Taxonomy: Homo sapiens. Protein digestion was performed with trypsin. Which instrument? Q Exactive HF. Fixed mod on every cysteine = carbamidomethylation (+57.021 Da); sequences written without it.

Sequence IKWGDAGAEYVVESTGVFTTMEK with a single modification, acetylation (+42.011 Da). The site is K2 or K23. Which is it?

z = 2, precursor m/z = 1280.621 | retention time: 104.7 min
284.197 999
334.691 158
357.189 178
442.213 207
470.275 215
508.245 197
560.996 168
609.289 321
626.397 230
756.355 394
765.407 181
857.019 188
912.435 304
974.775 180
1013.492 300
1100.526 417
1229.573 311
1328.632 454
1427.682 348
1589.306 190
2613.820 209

The modification lies on K2, hence IK(ac)WGDAGAEYVVESTGVFTTMEK. The assignment to K2 agrees with b2 at 284.197, y10 at 1100.526 and y12 at 1328.632, while the assignment to K23 does not.

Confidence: 0.98
Peak labels:
284.20 b2
357.19 internal K(ac)W
470.28 b3
508.25 y4
609.29 y5
756.36 y6
912.44 y8
1013.49 y9
1100.53 y10
1229.57 y11
1328.63 y12
1427.68 y13